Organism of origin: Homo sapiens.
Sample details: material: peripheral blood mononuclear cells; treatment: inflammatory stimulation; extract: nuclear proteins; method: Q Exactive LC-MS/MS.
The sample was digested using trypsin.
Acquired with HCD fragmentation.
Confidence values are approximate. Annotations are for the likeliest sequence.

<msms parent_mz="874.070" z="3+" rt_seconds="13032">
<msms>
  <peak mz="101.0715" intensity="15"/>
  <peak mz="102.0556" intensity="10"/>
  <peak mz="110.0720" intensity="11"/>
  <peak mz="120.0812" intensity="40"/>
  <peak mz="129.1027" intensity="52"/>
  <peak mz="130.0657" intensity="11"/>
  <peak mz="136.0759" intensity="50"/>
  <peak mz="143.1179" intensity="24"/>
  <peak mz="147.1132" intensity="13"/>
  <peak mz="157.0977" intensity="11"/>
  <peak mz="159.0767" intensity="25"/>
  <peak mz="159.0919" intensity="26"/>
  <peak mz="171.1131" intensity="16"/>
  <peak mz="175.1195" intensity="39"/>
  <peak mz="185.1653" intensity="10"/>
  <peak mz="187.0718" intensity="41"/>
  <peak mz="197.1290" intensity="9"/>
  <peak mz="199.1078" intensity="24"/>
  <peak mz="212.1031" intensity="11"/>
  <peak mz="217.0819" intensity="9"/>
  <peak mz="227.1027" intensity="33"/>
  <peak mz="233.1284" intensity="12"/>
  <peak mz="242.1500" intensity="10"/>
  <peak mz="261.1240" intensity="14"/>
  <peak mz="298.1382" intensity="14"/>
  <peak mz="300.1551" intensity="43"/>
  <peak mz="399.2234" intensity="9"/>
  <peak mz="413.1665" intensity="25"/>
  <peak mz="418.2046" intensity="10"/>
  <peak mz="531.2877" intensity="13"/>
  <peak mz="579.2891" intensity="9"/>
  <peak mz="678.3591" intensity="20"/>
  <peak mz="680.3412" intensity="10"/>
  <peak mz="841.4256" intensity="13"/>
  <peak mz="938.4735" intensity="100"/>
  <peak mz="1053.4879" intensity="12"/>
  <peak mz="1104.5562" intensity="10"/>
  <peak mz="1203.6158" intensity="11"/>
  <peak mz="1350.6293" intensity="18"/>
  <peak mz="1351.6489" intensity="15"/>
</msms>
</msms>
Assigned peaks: 175.1195 y(1)+, 418.2046 y(3)+, 531.2877 y(4)+, 678.3591 y(5)+, 841.4256 y(6)+, 938.4735 y(7)+, 1053.4879 y(8)+, 1350.6293 y(11)+, 187.0718 b(2)+, 300.1551 b(3)+, 399.2234 b(4)+, 159.0767 a(2)+, 171.1131 internal-TP-CO, 199.1078 internal-TP, 217.0819 internal-SE, 227.1027 internal-PE, 233.1284 internal-PY-CO, 242.1500 internal-IQ, 261.1240 internal-PY, 298.1382 internal-PEA, 413.1665 internal-PEAD, 101.0715 imm(Q), 102.0556 imm(E), 120.0812 imm(F), 136.0759 imm(Y)
Assignment: DALVDFSEQYTPEADPYFIQDR with an M+1 precursor (90%)
Modifications: none; Elemental formula: C118H167N27O41; Theoretical neutral mass: 2618.1813 Da; Bond coverage: 11 of 21; Species: Homo sapiens